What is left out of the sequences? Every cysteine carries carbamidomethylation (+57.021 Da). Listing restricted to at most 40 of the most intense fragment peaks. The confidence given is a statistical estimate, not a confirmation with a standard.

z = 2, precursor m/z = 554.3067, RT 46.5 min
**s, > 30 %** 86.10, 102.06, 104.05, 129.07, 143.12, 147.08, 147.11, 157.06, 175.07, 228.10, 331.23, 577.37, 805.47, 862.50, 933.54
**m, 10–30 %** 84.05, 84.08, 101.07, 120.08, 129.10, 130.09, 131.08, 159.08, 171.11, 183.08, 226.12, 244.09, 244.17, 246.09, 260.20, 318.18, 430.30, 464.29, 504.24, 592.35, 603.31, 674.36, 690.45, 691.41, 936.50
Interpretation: SSAGDLFVAIK (secure)
Theoretical neutral mass: 1106.5972 Da
Mass error: +1.5 ppm
Matched intensity: 77%
Backbone bonds with an ion: 8 of 10
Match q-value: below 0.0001
Organism: Photorhabdus laumondii
Order taken from the database: G4-D5
Peak annotations:
147.11 → y1
260.20 → y2
331.23 → y3
430.30 → y4
577.37 → y5
690.45 → y6
862.50 → y8
933.54 → y9
175.07 → b2
129.10 → y1-H2O
130.09 → y1-NH3
157.06 → b2-H2O
228.10 → b3-H2O
147.08 → a2
101.07 → int. AG-CO
129.07 → int. AG
131.08 → int. SA-CO
143.12 → int. VA-CO
159.08 → int. SA
171.11 → int. VA
244.09 → int. AGD
318.18 → int. FVA
84.08 → imm(K-NH3)
86.10 → imm(L/I)
120.08 → imm(F)

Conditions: Species sampled: Photorhabdus laumondii. Proteolytic enzyme: trypsin. Run on Q Exactive.